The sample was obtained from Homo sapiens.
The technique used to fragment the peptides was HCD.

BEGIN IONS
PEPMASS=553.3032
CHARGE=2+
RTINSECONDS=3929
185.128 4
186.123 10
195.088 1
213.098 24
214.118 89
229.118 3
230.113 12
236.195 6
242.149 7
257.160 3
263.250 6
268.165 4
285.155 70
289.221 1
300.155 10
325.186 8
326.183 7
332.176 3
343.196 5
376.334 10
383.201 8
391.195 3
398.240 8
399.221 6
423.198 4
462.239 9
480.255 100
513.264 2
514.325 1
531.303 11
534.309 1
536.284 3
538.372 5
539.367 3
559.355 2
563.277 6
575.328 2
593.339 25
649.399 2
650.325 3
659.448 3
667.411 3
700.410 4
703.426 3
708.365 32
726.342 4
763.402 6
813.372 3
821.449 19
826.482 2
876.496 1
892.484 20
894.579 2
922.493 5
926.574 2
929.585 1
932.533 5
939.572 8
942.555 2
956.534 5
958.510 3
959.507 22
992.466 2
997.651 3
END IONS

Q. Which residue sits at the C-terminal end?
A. Histidine (H)

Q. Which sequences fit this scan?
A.
1. (+43.01)-AVAIDLPGLGH, 99%

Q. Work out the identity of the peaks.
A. 185.128 = int(AI) | 186.123 = a2 | 195.088 = y2-H2O | 213.098 = y2 | 214.118 = b2 | 229.118 = int(ID) | 257.160 = a3 | 268.165 = int(LPG) | 285.155 = b3 | 300.155 = int(AID) | 325.186 = int(PGLG) | 326.183 = y3 | 383.201 = y4 | 398.240 = b4 | 399.221 = int(VAID) | 480.255 = y5 | 513.264 = b5 | 593.339 = y6 | 708.365 = y7 | 821.449 = y8 | 892.484 = y9

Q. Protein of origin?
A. Putative protein-lysine deacylase ABHD14B (ABHD14B, Q96IU4), residues 64 to 74.

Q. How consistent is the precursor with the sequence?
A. The calculated value is m/z 553.3037, and the resulting error is -0.8 ppm.

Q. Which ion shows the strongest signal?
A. m/z 480.255 is y5: the last 5 residues (PGLGH), charge 1+.

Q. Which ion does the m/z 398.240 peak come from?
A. m/z 398.240, ion b4, the first 4 residues (AVAI), charge 1+.